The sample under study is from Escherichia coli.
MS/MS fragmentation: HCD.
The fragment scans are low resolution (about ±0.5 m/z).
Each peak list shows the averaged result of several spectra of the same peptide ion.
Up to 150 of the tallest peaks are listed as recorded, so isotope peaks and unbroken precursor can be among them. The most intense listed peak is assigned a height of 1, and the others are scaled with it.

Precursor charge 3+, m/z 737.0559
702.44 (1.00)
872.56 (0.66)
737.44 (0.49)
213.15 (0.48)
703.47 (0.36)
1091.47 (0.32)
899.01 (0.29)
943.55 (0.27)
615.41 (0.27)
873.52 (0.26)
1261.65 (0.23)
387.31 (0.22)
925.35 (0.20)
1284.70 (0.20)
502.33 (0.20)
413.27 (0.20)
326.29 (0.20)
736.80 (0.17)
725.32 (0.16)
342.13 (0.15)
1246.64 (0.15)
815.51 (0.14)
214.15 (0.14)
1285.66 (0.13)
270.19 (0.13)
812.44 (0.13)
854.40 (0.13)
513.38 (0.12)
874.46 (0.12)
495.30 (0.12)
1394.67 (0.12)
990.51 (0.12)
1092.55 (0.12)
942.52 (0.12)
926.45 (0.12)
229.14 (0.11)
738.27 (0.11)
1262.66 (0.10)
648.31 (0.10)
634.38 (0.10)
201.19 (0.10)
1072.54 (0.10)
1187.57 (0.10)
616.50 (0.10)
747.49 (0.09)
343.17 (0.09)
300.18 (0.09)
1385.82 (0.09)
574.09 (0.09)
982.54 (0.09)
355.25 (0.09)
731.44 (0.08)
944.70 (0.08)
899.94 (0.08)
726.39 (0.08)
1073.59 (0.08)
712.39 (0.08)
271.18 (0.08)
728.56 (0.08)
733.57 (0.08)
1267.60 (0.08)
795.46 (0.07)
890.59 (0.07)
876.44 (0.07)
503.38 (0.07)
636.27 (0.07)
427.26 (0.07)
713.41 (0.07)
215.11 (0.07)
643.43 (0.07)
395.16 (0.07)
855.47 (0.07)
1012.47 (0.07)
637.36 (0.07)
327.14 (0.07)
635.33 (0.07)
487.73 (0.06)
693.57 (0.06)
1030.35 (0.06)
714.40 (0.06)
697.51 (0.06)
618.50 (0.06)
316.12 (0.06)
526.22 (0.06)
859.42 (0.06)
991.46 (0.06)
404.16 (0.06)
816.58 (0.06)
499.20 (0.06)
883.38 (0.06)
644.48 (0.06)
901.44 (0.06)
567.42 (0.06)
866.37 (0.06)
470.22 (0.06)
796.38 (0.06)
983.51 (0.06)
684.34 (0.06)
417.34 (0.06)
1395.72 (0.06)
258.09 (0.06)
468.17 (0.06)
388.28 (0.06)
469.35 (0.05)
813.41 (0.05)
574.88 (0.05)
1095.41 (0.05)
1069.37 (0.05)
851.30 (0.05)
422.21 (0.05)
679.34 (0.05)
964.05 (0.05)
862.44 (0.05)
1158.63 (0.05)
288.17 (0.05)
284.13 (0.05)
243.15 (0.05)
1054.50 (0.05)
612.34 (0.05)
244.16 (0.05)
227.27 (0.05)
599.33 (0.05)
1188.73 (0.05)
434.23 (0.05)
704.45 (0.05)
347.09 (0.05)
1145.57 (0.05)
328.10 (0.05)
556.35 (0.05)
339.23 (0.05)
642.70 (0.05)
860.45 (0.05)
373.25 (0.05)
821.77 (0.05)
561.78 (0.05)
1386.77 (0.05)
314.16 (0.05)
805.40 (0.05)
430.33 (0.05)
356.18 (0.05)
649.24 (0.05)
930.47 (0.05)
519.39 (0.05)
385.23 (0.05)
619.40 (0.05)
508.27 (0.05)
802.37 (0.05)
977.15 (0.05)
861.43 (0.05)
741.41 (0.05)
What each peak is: 288.17 y2 +IR, 387.31 y3 +V, 502.33 y4 +D, 615.41 y5 +L, 702.44 y6 +S, 815.51 y7 +I, 872.56 y8 +G, 943.55 y9 +A, 1072.54 y10 +E, 1187.57 y11 +D, 1284.70 y12 +P, 1385.82 y13 +T, 899.01 y17 2+, 942.52 y18 2+ +S, 213.15 b2 +IV, 326.29 b3 +I, 413.27 b4 +S, 567.42 b6 +PG, 925.35 b9 +PC(cam)T, 1394.67 b14, 854.40 b17 2+ +ISL, 270.19 y2-H2O, 731.44 precursor-H2O 3+, 388.28 y3 M+1, 503.38 y4 M+1, 616.50 y5 M+1, 703.47 y6 M+1, 816.58 y7 M+1, 873.52 y8 M+1, 926.45 b9 M+1, 944.70 y9 M+1, 1073.59 y10 M+1, 1188.73 y11 M+1, 1285.66 y12 M+1, 1386.77 y13 M+1, 1395.72 b14 M+1
ID: IVISPGPC(cam)TPDEAGISLDVIR
Probability: 0.99
Alternative assignments: none
Intensity explained: 43%; Order taken from the database: I1-V2, P5-G6, P7-C8, I20-R21